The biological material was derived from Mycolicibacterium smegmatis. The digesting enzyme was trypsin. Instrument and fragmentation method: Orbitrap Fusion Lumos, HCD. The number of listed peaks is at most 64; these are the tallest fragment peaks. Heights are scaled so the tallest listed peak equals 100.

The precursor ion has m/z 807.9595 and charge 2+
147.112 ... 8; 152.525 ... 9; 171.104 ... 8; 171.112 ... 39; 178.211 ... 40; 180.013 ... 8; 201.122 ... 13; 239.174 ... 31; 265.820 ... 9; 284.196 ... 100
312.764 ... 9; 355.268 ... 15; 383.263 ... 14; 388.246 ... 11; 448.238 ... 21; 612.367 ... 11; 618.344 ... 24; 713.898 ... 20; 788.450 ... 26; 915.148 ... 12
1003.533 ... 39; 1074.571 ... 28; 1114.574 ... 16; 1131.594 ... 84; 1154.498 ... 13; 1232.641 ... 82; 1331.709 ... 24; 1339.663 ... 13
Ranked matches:
- VAIVTGANTGLGLETAK: confident
Formula: C70H123N19O24; Calculated mass: 1613.8988 Da; Share of listed intensity explained: 78%; Backbone bonds with an ion: 10 of 16; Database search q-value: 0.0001; Source protein: Short-chain dehydrogenase/reductase SDR (MSMEI_0857, I7FX58); Location: 16-32
Fragment ions:
* 147.112 = y1
* 171.112 = b2
* 201.122 = y2-NH3
* 284.196 = b3
* 355.268 = a4
* 383.263 = b4
* 448.238 = y4
* 612.367 = b7
* 618.344 = y6
* 713.898 = y15-H2O++
* 788.450 = y8
* 1003.533 = y10
* 1074.571 = y11
* 1114.574 = y12-NH3
* 1131.594 = y12
* 1232.641 = y13
* 1331.709 = y14